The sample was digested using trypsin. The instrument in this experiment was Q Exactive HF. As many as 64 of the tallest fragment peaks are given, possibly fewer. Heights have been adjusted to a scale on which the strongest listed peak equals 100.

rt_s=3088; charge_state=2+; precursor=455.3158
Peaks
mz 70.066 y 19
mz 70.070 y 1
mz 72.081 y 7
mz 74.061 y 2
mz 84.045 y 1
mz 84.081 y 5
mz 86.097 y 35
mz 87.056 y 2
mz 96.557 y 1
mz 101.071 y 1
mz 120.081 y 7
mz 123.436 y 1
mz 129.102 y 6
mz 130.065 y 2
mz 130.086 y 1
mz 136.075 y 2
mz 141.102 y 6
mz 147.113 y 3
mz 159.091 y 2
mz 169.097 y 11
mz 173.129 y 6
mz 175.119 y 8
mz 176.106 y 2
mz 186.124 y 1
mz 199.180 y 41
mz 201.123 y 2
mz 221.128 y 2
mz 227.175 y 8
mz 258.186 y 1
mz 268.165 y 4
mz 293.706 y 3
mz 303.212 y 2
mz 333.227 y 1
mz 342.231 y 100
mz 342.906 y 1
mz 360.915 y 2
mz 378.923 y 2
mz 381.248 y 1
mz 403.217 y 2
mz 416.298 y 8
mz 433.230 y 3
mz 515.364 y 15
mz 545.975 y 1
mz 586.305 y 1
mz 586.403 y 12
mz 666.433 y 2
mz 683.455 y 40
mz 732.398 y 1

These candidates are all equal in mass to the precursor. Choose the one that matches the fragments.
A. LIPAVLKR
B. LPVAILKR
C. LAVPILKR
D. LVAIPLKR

Choice A, LIPAVLKR.

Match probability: 99%
Assignments: 342.231 = y6^2; 199.180 = a2; 683.455 = y6; 86.097 = immonium L/I; 70.066 = immonium P; 515.364 = y4; 586.403 = y5; 169.097 = int. PA; 175.119 = y1; 416.298 = y3; 227.175 = b2; 72.081 = immonium V; 141.102 = int. PA-CO; 84.081 = immonium K-NH3; 268.165 = int. PAV; 293.706 = y5^2; 303.212 = y2; 666.433 = y6-NH3; 258.186 = y4^2; 381.248 = int. IPAV